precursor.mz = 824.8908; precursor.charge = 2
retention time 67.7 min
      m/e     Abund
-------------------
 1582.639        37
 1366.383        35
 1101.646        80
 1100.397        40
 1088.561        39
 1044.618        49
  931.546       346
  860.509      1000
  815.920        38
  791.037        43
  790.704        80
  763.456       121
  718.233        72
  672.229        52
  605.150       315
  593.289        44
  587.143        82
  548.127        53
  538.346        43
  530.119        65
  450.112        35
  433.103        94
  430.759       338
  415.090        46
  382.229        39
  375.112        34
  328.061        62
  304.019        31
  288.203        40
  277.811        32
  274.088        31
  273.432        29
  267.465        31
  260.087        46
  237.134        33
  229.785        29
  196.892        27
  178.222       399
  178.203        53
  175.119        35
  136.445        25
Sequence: C[+39.9949]SDSDGLAPPQHLIR
Reliability: likely
Precursor neutral mass: 1647.767 Da
What each peak is:
y7 860.509
y8 931.546
y7^2+ 430.759
b6 605.150
y6 763.456
b4 433.103
b6-H2O 587.143
y10 1101.646
b7 718.233
b5-H2O 530.119
b3-H2O 328.061
b5 548.127
int. SDG 260.087
b4-H2O 415.090
y4 538.346
y2 288.203
y1 175.119
int. DSDG 375.112

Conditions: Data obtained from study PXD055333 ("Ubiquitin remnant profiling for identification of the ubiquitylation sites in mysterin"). In terms of species, the sample is from Homo sapiens. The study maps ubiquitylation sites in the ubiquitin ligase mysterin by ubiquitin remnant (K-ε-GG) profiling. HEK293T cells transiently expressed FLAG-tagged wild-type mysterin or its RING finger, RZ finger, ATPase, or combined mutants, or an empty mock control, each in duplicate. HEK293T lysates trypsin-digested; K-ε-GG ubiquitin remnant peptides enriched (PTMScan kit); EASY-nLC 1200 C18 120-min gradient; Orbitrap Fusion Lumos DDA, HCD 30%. Conditions of this sample: strain: HEK293T; material: cells; genotype: mysterin RING finger and ATPase mutant (H4014N/K2426A/K2775A) overexpression; extract: K-ε-GG ubiquitin remnant peptide enrichment. Proteolytic enzyme: trypsin. The instrument was Orbitrap Fusion Lumos, and the fragmentation method was HCD.